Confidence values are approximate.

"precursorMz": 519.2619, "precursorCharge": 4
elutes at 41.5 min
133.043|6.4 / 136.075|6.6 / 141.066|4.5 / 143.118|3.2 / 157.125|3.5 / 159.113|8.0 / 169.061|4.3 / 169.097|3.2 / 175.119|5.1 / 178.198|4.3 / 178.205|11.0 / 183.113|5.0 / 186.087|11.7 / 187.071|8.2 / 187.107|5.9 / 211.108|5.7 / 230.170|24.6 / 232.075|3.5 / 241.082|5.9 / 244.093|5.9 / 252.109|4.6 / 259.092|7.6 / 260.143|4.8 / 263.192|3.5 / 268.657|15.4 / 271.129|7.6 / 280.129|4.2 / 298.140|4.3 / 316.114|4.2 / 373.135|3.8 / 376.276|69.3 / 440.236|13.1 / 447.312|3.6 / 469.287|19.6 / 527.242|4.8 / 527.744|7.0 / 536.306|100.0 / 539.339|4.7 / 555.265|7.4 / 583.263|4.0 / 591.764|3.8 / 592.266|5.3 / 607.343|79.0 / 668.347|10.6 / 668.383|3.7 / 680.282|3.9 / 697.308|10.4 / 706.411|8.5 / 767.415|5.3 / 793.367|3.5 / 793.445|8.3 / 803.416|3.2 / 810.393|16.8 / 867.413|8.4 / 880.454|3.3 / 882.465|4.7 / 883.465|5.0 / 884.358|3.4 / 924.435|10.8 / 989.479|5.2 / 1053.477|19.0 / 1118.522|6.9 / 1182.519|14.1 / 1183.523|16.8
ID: ANLM[+15.9949]HNLGGEEVSVAC[+57.0215]K[+229.1629] 0.98
PTMs: oxidation on M4, carbamidomethylation on C16 and a TMT 6/10/11-plex tag on K17; Molecular formula: C83[13C]4H145N24[15N]O29S2; Protein's organism: Mus musculus; Residues whose order the peaks leave open: A1-N2, L3-H5
Identified fragments: 536.306: y2, 607.343: y3, 376.276: y1, 230.170: cleaved tag, 1053.477: b10, 810.393: b7, 1183.523: b11 isotope, 268.657: y2++, 1182.519: b11, 186.087: b2, 924.435: b9, 697.308: b6, 706.411: y4, 867.413: b8, 793.445: y5, 187.071: internal-GE, 159.113: internal-VS-CO, 259.092: internal-EE, 1118.522: b11-CH4SO, 133.043: imm C(cam), 244.093: internal-GGE, 241.082: internal-EE-H2O, 187.107: internal-VS, 592.266: b11++ isotope, 989.479: b10-CH4SO, 527.242: b10++, 260.143: y2-NH3++, 252.109: internal-HN, 169.061: b2-NH3, 316.114: internal-GEE, 583.263: b5, 680.282: b6-NH3, 591.764: b11++, 373.135: internal-GGEE, 232.075: internal-AC[+57.0215], 793.367: b7-NH3, 803.416: b8-CH4SO, 169.097: internal-VS-H2O

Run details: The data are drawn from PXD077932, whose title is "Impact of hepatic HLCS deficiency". Sample: Mus musculus. Protease used: trypsin. Spectra were recorded on Orbitrap Fusion Lumos using HCD fragmentation.